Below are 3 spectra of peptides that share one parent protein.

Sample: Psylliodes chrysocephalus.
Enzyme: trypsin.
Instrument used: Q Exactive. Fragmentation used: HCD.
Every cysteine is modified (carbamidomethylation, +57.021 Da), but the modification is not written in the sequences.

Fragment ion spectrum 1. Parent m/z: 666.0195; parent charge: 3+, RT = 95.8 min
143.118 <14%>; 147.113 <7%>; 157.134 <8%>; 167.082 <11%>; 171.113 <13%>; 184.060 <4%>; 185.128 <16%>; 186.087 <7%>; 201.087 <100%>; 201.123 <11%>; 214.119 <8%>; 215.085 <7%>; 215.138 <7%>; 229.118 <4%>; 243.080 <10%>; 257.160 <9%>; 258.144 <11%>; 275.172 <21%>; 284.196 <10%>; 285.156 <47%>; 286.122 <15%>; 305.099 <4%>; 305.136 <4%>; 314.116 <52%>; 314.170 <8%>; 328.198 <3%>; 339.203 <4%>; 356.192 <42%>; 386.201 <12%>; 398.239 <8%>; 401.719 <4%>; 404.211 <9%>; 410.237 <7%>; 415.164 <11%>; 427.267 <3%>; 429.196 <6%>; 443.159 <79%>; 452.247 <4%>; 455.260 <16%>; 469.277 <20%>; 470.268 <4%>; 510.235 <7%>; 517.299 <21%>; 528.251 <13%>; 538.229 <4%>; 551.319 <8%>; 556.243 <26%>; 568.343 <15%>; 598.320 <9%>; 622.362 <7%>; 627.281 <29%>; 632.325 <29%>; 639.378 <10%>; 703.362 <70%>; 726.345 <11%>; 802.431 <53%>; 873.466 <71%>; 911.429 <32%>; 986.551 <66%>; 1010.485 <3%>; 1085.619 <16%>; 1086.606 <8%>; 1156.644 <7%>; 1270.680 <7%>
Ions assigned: 201.087: int. AE | 443.159: b4 | 873.466: y8 | 703.362: y6 | 986.551: y9 | 802.431: y7 | 314.116: b3 | 285.156: int. AVN | 356.192: int. AVNA | 911.429: b9 | 632.325: y5 | 627.281: b6 | 556.243: b5 | 517.299: y4 | 275.172: y2 | 185.128: int. IA | 1085.619: y10 | 286.122: a3 | 143.118: int. AV-28 | 171.113: int. AV | 528.251: a5 | 386.201: y3-18 | 201.123: int. DL-28 | 415.164: a4 | 726.345: b7 | 258.144: y2-17 | 284.196: int. IAV | 243.080: b2 | 404.211: y3 | 257.160: y2-18 | 398.239: int. IAVN | 314.170: int. AEI | 214.119: int. VN | 157.134: int. IA-28 | 186.087: int. NA | 147.113: y1 | 215.085: a2 | 429.196: int. ADLE | 538.229: b5-18 | 401.719: y7^2 | 229.118: int. DL
Peptide call: (-17.03)-QMAEIAVNAVLAVADLEQK
Probability correct: 99%

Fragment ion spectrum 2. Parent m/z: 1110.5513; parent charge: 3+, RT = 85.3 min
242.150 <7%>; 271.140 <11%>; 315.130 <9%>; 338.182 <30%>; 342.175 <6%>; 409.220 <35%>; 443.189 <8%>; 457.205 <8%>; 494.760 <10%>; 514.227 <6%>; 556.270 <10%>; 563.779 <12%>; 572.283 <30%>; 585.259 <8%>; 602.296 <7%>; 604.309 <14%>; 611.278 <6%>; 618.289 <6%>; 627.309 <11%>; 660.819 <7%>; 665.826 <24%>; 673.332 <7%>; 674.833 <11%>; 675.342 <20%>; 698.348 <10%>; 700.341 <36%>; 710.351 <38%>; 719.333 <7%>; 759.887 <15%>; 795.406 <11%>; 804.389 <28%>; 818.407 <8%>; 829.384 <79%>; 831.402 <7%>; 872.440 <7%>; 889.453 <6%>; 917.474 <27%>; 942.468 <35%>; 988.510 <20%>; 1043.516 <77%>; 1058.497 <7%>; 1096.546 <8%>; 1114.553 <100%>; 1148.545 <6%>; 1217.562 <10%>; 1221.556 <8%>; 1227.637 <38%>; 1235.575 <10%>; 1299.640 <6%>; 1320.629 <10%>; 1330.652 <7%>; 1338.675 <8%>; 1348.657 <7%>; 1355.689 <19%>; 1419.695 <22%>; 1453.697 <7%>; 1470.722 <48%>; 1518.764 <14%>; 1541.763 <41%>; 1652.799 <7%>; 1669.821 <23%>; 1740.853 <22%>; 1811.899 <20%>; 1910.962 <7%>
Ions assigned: 1114.553: y9 | 829.384: y6 | 1043.516: y8 | 1470.722: y12 | 1541.763: y13 | 1227.637: y10 | 700.341: y5 | 409.220: y3 | 942.468: y7 | 572.283: y4 | 338.182: y2 | 804.389: b9 | 917.474: b10 | 1669.821: y14 | 1740.853: y15 | 1419.695: b15 | 1811.899: y16 | 988.510: b11 | 675.342: b8 | 1355.689: y11 | 604.309: b7 | 1518.764: b16 | 271.140: int. AAQ | 1217.562: b13-18 | 1235.575: b13 | 315.130: int. QAD | 443.189: int. QADQ | 1338.675: y11-17 | 1096.546: y9-18 | 1453.697: y12-17 | 1330.652: b14-18 | 1348.657: b14 | 1652.799: y14-17 | 1910.962: y17 | 242.150: int. QL | 342.175: int. AAQA | 1148.545: b12
Peptide call: VVYGGGAAEIACSLAVAAQADQLATLEQYAYR
Probability correct: 99%

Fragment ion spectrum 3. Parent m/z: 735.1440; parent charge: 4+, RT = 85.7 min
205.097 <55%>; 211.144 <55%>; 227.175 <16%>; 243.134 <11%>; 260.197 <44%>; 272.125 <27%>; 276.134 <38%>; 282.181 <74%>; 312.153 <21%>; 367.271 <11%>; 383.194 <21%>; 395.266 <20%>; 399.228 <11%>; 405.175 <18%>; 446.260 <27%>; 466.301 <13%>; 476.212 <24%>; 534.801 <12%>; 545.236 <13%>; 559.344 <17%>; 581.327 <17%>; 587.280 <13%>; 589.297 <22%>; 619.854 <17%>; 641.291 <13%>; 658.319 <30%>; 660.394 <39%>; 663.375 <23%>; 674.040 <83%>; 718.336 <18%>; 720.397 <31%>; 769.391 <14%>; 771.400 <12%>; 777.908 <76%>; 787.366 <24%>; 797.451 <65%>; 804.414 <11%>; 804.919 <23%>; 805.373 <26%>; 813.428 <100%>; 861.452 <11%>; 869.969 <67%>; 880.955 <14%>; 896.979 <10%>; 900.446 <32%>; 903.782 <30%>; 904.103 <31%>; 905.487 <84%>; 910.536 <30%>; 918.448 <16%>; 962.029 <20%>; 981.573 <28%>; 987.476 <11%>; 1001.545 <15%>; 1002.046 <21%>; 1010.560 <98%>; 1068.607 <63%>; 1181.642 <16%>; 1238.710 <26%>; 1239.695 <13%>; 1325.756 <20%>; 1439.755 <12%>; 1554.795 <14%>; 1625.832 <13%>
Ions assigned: 813.428: y16^2 | 1010.560: y20^2 | 905.487: y18^2 | 674.040: y20^3 | 777.908: y15^2 | 282.181: int. PLA | 869.969: y17^2 | 797.451: y7 | 1068.607: y10 | 205.097: b2 | 211.144: int. IP | 260.197: y2 | 660.394: y6 | 276.134: b3 | 900.446: b9-18 | 720.397: y14^2 | 910.536: y8 | 981.573: y9 | 272.125: int. AEA | 446.260: y4 | 1238.710: y12 | 805.373: b8 | 476.212: b5 | 787.366: b8-18 | 804.919: y16-17^2 | 663.375: y13^2 | 589.297: b6 | 1002.046: y20-17^2 | 962.029: y19^2 | 395.266: int. IPLA | 718.336: b7 | 405.175: b4 | 581.327: int. PLALAD | 619.854: y12^2 | 559.344: y5 | 918.448: b9 | 1001.545: y20-18^2 | 769.391: y15-17^2 | 466.301: int. PLALA | 534.801: y10^2 | 804.414: y16-18^2 | 399.228: y7^2 | 243.134: int. LE | 861.452: y17-17^2 | 896.979: y18-17^2
Peptide call: GFAEALESIPLALADNSGLSAIHTLGEIK
Probability correct: 99%

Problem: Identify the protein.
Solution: T-complex protein 1 subunit epsilon (PSYICH_LOCUS14974, A0A9P0GH00).

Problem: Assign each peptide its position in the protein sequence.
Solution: QMAEIAVNAVLAVADLEQK (185-203), VVYGGGAAEIACSLAVAAQADQLATLEQYAYR (419-450), GFAEALESIPLALADNSGLSAIHTLGEIK (451-479).

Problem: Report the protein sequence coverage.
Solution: The peptides include 80 of the 540 residues of the protein (15%).